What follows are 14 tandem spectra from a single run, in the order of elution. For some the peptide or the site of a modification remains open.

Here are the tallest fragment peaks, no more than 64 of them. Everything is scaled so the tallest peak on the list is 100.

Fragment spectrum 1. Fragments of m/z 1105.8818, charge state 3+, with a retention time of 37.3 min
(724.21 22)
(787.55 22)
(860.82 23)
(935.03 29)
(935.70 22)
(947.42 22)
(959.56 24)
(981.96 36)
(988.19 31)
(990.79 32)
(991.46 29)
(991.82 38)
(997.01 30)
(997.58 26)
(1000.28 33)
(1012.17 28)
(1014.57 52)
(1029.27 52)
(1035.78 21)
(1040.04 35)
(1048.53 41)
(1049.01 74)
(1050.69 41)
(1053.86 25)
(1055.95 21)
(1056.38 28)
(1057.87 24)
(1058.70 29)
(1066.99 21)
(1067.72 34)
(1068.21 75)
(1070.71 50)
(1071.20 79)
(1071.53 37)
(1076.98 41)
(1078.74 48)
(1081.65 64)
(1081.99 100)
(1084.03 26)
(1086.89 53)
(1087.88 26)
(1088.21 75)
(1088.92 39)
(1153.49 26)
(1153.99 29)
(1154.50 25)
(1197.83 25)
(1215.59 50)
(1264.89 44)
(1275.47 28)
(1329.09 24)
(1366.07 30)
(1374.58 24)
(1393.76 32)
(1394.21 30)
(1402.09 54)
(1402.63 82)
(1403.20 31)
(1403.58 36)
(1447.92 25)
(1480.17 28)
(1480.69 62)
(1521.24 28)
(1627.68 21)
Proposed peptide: GGGLAGVGPVKMEPGQVSN(deam)DQQHGQVQQQQQK, 20%; GGGLAGVGPVKMEPGQ(deam)VSNDQQHGQVQQQQQK, 15%; GGGLAGVGPVKMEPGQVSNDQQHGQVQQQQQK as its M+1 isotope, 15%; GGGLAGVGPVKMEPGQVSNDQ(deam)QHGQVQQQQQK, 15%; none of these, 35%
Observed mass: 3314.624 Da
What each peak is for the first candidate: y6 (787.55) | y25^3 (935.70) | b21^2 (990.79) | y8-NH3 (997.58) | y8 (1014.57) | y29^3 (1049.01) | y30^3 (1068.21) | y19^2 (1081.99) | b13 (1153.49) | b25^2 (1215.59) | b27^2 (1329.09) | y24^2 (1374.58) | y25^2 (1402.63) | y27^2 (1480.69) | b30^2 (1521.24)

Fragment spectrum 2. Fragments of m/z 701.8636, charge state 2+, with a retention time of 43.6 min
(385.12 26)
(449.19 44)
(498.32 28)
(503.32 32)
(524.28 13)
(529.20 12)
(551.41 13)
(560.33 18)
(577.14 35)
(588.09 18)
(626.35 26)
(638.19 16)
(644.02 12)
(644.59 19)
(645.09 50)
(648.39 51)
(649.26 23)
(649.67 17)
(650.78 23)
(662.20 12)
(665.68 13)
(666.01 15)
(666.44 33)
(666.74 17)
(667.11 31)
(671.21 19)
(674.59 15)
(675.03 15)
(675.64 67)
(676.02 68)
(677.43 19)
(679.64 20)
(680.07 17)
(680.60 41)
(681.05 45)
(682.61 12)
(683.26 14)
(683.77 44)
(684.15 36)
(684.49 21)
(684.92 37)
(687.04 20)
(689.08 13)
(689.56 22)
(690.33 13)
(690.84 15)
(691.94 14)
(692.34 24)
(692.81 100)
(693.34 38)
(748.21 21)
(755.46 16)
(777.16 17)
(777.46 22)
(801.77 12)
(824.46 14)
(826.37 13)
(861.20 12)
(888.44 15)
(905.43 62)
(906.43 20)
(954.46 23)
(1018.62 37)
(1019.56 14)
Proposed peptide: GLDVIQQ(deam)AQSGTGK, 90%
Matched intensity: 34%; Observed mass: 1401.713 Da
What each peak is: b4 (385.12) | y5 (449.19) | b5 (498.32) | y6 (577.14) | b6 (626.35) | y7 (648.39) | y7 iso1 (649.26) | p-H2O^2 (692.81) | b7 (755.46) | y8 (777.46) | b8 (826.37) | y9-NH3 (888.44) | y9 (905.43) | y9 iso1 (906.43) | b9 (954.46) | y10 (1018.62) | y10 iso1 (1019.56)

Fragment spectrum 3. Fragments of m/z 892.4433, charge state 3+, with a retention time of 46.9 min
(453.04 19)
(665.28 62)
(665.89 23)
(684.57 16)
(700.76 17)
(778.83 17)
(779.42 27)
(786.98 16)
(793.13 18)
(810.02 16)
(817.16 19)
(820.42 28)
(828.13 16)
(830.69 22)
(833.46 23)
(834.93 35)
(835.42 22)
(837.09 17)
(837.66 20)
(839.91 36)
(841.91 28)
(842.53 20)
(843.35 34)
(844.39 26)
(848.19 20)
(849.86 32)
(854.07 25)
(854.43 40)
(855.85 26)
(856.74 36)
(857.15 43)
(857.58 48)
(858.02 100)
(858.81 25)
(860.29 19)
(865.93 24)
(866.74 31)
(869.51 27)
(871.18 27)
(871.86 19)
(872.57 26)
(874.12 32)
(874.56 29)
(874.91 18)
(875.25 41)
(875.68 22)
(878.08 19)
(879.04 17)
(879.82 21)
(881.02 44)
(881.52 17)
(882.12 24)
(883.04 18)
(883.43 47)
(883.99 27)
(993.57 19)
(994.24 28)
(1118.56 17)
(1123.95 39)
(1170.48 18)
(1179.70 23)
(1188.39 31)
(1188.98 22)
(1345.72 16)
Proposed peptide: DAIEEMNGKELDGRVITVNEAQSR as its M+1 isotope, 35%; none of these, 65%
Observed mass: 2674.308 Da (M+1 peak)
What each peak is: y12^2 (665.28) | y14^2 (779.42) | b15-H2O^2 (820.42) | y23^3 (854.07) | b8 (860.29) | y18^2 (993.57) | y20^2 (1123.95) | y21^2 (1188.39) | b12 (1345.72)

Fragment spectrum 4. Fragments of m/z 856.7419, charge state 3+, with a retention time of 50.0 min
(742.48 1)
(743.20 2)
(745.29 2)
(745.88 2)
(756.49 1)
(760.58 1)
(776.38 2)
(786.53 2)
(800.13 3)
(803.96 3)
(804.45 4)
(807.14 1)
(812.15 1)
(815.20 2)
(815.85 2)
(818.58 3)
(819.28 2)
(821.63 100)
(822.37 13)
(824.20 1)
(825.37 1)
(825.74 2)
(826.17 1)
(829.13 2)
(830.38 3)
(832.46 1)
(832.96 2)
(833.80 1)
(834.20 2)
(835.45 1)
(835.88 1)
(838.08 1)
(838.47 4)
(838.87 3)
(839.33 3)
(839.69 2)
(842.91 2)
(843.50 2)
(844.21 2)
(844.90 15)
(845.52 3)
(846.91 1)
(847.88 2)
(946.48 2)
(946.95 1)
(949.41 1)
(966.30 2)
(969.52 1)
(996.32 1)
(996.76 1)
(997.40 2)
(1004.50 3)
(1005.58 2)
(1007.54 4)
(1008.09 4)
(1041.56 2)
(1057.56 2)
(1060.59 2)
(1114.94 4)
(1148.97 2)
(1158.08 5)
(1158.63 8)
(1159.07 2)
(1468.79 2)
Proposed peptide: DHSDVSN(deam)QLYANYAIGKDVQAMK, 45%; DHSDVSNQ(deam)LYANYAIGKDVQAMK, 25%; DHSDVSNQLYAN(deam)YAIGKDVQAMK, 10%; none of these, 20%
The fragments leave the site open.
Observed mass: 2567.204 Da
What each peak is for the first candidate: b13-H2O^2 (745.88) | y18^2 (1008.09) | y19^2 (1057.56) | y21^2 (1158.63)

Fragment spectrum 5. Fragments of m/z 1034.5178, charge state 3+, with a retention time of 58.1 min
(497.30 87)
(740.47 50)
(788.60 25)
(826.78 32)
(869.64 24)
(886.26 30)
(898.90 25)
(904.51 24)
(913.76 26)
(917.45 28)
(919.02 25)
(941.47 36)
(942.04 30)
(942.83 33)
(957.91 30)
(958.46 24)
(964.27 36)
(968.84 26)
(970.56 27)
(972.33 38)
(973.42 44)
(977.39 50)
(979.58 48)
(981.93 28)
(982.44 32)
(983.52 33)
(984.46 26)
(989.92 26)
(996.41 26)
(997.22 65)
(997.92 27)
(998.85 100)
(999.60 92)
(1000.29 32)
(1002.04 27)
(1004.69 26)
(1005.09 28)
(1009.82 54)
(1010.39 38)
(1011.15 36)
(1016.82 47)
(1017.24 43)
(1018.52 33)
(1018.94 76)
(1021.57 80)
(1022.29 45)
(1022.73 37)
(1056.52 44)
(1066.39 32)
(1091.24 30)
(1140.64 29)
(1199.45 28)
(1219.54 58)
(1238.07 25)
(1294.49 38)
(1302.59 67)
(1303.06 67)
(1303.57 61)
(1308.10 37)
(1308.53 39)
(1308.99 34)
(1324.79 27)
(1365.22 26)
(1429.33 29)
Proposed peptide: ESGVINEQNLAESKVALVYGQMNEPPGAR as its M+1 isotope, 85%; none of these, 15%
Matched intensity: 18%; Taxon: Arabidopsis thaliana; Observed mass: 3100.532 Da (M+1 peak)
What each peak is: y5 (497.30) | y7 (740.47) | b18^2 (941.47) | y18^2 (973.42) | y10 (1056.52) | y11 (1219.54) | b23^2 (1238.07) | b24^2 (1302.59) | y24^2 (1308.53)

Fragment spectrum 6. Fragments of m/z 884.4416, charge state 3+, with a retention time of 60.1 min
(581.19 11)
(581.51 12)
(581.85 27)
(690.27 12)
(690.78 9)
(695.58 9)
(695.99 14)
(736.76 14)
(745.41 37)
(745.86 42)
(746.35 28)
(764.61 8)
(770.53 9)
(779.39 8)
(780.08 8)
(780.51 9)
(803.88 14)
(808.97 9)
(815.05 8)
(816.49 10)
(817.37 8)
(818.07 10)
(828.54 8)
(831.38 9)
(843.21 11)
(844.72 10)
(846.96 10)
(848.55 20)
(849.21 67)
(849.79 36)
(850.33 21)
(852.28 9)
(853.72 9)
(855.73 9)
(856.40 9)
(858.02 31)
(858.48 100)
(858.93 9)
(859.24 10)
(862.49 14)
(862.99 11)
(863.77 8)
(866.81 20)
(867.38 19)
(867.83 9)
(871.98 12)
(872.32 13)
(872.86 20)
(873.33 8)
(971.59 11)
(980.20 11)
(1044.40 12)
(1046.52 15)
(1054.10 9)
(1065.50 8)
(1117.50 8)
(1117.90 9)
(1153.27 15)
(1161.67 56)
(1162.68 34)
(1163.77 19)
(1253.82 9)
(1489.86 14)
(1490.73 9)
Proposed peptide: ESSFYGGHGIVGAQVPLGC(cam)GIAFAQK as its M+1 isotope, 30%; none of these, 70%
Observed mass: 2650.303 Da (M+1 peak)
What each peak is: y11^2 (581.51) | b14^2 (695.99) | b15^2 (745.86) | b21^2 (1044.40) | y10-H2O (1046.52) | b23^2 (1153.27) | y11 (1161.67) | y11 iso1 (1162.68) | b15 (1489.86) | b15 iso1 (1490.73)

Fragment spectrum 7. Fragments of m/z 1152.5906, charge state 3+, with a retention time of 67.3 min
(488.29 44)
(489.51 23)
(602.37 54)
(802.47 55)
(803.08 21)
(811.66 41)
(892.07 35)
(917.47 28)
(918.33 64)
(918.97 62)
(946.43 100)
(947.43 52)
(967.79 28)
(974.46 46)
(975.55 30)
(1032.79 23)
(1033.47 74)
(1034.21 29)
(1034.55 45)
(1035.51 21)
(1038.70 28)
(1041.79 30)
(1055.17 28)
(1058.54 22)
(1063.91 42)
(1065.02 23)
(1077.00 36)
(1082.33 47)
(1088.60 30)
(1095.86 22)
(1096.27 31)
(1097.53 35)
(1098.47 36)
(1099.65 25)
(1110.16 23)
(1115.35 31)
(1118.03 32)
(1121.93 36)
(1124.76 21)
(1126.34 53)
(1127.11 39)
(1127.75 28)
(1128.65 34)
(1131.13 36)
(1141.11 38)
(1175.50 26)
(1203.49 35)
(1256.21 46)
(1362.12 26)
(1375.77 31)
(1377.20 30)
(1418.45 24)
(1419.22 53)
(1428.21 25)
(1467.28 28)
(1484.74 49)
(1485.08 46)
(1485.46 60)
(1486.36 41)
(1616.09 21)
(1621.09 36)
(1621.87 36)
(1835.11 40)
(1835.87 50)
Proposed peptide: IFNGSGKPIDNGPPILPEAYLDISGSSINPSER as its M+1 isotope, 45%; IFN(deam)GSGKPIDNGPPILPEAYLDISGSSINPSER, 20%; IFNGSGKPIDN(deam)GPPILPEAYLDISGSSINPSER, 15%; none of these, 20%
Observed mass: 3454.750 Da (M+1 peak)
What each peak is for the first candidate: y4 (488.29) | y5 (602.37) | y7 (802.47) | y17^2 (918.33) | y9 (946.43) | y9 iso1 (947.43) | y18^2 (974.46) | y10 (1033.47) | b21^2 (1097.53) | b27-H2O^2 or b27-NH3^2 (1362.12) | b28-H2O^2 (1418.45) | b29^2 (1484.74) | b16 (1621.09) | y17 (1835.11)

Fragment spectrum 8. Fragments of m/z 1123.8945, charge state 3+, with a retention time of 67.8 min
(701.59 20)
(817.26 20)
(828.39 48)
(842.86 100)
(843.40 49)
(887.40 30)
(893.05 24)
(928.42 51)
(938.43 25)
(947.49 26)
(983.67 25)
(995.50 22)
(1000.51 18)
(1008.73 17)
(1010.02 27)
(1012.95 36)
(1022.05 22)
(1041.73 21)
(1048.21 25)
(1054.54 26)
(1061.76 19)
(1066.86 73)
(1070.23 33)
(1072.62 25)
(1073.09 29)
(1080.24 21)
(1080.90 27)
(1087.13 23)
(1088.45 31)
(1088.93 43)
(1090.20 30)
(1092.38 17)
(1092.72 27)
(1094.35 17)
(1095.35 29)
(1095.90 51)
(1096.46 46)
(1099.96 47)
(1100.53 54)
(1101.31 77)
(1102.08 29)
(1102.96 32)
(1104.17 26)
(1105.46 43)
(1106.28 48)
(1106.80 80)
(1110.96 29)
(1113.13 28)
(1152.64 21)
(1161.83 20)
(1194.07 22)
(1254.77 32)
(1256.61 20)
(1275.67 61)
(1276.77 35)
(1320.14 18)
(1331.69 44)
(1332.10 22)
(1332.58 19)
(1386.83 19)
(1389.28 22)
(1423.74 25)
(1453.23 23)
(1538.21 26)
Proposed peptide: no reliable match
Observed mass: 3368.662 Da

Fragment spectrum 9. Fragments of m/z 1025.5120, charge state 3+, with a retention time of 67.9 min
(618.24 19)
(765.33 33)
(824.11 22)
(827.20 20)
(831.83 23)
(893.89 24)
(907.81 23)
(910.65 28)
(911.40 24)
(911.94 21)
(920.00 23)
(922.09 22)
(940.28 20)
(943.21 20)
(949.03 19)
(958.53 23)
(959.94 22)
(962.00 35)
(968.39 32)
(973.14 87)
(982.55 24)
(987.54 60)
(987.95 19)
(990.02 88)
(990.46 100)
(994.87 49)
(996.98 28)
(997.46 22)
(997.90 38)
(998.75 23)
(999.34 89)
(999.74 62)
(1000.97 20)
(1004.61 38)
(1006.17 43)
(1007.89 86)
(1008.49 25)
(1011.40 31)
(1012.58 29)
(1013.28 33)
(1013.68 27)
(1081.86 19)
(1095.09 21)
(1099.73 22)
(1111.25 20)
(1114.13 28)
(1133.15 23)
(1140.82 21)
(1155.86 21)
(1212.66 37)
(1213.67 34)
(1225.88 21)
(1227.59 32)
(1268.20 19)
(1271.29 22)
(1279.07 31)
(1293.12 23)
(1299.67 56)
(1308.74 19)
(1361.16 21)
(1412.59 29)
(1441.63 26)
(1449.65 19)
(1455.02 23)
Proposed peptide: C(cam)DVDIRKDLYGNIVLSGGTTMFSGIADR as its M+1 isotope, 90%
Matched intensity: 15%; Observed mass: 3073.514 Da (M+1 peak)
What each peak is: y6 (618.24) | y7 (765.33) | b14^2 (831.83) | b17^2 (959.94) | y9 (997.46) | y12 (1212.66) | y12 iso1 (1213.67) | y24^2 (1293.12) | y13 (1299.67) | y14 (1412.59) | b12 (1449.65)

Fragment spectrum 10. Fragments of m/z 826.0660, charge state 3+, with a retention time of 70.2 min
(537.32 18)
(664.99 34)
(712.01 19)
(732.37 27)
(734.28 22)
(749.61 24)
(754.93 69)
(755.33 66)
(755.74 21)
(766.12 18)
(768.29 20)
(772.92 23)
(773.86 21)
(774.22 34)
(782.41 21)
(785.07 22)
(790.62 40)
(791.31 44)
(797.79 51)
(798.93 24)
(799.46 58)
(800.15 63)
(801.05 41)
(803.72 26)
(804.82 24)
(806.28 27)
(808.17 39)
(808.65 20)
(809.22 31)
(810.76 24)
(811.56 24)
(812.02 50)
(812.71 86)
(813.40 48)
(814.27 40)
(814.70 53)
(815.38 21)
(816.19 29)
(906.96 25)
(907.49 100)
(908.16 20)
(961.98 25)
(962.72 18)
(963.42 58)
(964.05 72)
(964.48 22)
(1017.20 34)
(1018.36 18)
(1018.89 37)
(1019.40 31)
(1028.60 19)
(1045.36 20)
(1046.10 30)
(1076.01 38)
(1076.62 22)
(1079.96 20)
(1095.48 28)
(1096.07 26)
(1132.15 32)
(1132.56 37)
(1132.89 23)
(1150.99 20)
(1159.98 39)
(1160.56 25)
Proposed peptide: GVETYLFAMFDENQKSPEIEK as its M+1 isotope, 85%; none of these, 15%
Matched intensity: 11%; Observed mass: 2475.176 Da (M+1 peak)
What each peak is: y12^2 (732.37) | y13^2 (797.79) | y15^2 (906.96) | y16^2 (963.42) | y17^2 (1045.36) | y18^2 (1095.48) | y19^2 (1159.98)

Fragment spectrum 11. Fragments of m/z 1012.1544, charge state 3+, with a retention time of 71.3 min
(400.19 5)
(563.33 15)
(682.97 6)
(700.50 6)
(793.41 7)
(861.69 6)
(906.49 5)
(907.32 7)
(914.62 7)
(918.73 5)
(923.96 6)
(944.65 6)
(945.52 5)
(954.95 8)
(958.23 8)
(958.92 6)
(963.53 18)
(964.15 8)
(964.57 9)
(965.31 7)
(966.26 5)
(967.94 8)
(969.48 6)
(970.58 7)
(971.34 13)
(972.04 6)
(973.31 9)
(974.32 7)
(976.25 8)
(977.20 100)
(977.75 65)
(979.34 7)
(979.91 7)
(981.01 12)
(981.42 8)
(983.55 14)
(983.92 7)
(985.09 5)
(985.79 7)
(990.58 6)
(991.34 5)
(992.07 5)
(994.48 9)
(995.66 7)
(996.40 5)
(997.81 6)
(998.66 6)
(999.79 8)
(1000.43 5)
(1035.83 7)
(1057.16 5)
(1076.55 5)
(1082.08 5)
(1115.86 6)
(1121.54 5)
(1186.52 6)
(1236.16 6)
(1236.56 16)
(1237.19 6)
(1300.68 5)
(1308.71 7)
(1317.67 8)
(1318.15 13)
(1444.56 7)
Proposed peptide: NNAIVC(cam)NIGHFDN(deam)EIDMLGLETYPGVK, 25%; N(deam)NAIVC(cam)NIGHFDNEIDMLGLETYPGVK, 25%; NNAIVC(cam)NIGHFDNEIDMLGLETYPGVK as its M+1 isotope, 15%; NN(deam)AIVC(cam)NIGHFDNEIDMLGLETYPGVK, 15%; none of these, 20%
Observed mass: 3033.441 Da
What each peak is for the first candidate: y4 (400.19) | y5 (563.33) | y7 (793.41) | y8 (906.49) | b16^2 (914.62) | y9 (963.53) | b17^2 (979.91) | b20^2 (1121.54) | b22^2 (1236.56) | b23^2 (1318.15)

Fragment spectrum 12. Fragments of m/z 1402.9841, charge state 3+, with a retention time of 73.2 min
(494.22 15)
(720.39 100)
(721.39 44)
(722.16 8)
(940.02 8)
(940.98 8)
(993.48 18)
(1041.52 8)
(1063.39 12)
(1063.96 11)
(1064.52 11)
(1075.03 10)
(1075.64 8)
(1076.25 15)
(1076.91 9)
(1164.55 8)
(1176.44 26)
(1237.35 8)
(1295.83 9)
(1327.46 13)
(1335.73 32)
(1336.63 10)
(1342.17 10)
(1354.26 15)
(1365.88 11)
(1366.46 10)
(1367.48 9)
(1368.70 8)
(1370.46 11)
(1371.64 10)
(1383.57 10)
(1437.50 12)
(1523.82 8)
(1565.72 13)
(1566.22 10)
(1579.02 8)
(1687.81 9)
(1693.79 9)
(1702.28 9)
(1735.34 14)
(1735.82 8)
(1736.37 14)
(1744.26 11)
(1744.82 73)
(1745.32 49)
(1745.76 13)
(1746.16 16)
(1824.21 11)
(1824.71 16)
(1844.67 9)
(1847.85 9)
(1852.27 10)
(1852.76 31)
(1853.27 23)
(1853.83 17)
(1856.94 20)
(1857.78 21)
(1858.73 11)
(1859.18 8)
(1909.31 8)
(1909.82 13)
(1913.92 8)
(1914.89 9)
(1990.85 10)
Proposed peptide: VKYLGPFSGESPSYLTGEFPGDYGWDTAGLSADPETFAR with a sodium ion in place of a proton (+21.982 Da) (unlocalised), 40%; none of these, 60%
Observed mass: 4205.930 Da
What each peak is: y4 (494.22) | y6 (720.39) | y6 iso1 (721.39) | y9 (993.48) | b19^2 (1041.52) | y20^2 (1063.39) | b22^2 (1176.44) | y13 (1335.73) | y13 iso1 (1336.63) | y16 (1693.79) | b33-H2O^2 (1735.34) | b33^2 (1744.26) | y34^2 (1824.21) | y35^2 (1852.76) | y17 (1856.94) | y17 iso1 (1857.78) | y36^2 (1909.31) | y37^2 (1990.85)

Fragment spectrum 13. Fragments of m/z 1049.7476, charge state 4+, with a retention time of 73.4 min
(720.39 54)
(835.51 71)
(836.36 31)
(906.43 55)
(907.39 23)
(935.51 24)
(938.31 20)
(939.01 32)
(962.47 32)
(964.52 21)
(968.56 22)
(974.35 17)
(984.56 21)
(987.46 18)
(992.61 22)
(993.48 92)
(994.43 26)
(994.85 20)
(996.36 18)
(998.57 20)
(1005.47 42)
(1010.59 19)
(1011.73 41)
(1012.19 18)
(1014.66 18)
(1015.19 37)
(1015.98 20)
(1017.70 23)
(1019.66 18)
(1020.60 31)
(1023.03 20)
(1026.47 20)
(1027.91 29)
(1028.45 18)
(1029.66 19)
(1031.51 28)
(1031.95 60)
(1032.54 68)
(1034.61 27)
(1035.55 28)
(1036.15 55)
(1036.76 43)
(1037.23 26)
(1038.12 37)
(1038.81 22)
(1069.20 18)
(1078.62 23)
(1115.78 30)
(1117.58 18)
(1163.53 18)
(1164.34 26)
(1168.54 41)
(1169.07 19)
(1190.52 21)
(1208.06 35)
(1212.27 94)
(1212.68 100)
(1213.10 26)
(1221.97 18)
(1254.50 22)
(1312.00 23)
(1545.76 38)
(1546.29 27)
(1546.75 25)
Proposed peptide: VKYLGPFSGEPPSYLTGEFPGDYGWDTAGLSADPETFAR as its M+1 isotope, 60%; none of these, 40%
Observed mass: 4194.961 Da (M+1 peak)
What each peak is: y6 (720.39) | y7 (835.51) | y7 iso1 (836.36) | y8 (906.43) | y8 iso1 (907.39) | y9 (993.48) | y9 iso1 (994.43) | y19^2 (1015.19) | b19^2 (1035.55) | b10 (1078.62) | y11 (1163.53)

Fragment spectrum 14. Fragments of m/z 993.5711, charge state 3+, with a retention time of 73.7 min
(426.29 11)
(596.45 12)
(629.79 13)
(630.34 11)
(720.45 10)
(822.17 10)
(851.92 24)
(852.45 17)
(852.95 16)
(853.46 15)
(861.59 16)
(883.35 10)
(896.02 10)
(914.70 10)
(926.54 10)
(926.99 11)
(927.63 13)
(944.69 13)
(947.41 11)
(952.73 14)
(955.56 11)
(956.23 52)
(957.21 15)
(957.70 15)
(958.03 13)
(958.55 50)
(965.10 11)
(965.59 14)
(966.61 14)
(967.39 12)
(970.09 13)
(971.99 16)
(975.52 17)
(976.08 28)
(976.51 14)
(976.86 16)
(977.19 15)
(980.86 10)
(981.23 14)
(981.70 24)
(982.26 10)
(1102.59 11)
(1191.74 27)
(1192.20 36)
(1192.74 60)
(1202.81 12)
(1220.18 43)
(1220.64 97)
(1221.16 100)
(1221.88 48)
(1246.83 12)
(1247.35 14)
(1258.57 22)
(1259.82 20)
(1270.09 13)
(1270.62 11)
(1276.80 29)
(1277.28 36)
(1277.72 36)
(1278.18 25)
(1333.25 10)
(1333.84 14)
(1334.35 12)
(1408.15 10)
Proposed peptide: none found
Observed mass: 2977.691 Da

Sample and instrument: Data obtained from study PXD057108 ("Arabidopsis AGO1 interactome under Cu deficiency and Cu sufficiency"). Sample organism: Arabidopsis thaliana. The study searches for proteins interacting with ARGONAUTE 1 (AGO1) in Arabidopsis seedlings grown under copper deficiency or copper sufficiency. Twin-Strep-tagged AGO1 complexes from independent transgenic lines were affinity purified and identified by tandem MS, with a TST-GFP line as a control for nonspecific binding. Experimental condition: strain: Col-0; material: seedlings; time: 12 days growth; extract: Strep-Tactin affinity purification of TST-AGO1 complexes. For digestion, trypsin was used. Spectra were acquired by CID fragmentation; the instrument was Orbitrap Fusion. Fragment tolerance: 0.5 m/z.